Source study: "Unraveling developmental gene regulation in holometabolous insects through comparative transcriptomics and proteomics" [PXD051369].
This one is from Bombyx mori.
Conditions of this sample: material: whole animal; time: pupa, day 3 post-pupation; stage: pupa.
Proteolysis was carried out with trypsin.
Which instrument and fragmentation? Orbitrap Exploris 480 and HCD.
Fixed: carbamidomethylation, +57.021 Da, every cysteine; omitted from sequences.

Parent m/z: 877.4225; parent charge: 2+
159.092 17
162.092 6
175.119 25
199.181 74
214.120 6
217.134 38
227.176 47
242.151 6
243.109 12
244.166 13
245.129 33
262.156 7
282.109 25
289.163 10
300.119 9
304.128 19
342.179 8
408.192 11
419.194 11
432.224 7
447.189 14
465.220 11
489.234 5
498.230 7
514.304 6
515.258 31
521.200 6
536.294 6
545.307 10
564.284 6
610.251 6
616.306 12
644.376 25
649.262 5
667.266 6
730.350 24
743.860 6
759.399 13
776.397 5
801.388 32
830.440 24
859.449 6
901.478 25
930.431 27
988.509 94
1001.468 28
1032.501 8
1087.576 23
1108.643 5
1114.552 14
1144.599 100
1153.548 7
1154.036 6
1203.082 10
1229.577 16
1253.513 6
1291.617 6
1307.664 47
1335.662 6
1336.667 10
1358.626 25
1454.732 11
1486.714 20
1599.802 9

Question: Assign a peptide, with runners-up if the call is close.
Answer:
#1 DSPFYGVSAADVLQER [confident]

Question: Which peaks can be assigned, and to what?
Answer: 175.119 y1 | 217.134 int PF-CO | 242.151 int LQ | 245.129 int PF | 282.109 b3-H2O | 300.119 b3 | 408.192 int PFY | 419.194 a4 | 432.224 y3 | 447.189 b4 | 545.307 y4 | 564.284 int PFYGV | 610.251 b5 | 644.376 y5 | 649.262 b6-H2O | 759.399 y6 | 776.397 y14++ | 830.440 y7 | 901.478 y8 | 988.509 y9 | 1087.576 y10 | 1144.599 y11 | 1307.664 y12 | 1454.732 y13
Likely also present: LIVNQYDWLKEDLAEANTPENR, 3+, precursor 877.77. Ions: 227.176 b2 | 289.163 y2 | 515.258 y4 | 616.306 y5 | 730.350 y6 | 801.388 y7 | 930.431 y8 | 1001.468 y9 | 1114.552 y10 | 1229.577 y11 | 1358.626 y12 | 1486.714 y13 | 1599.802 y14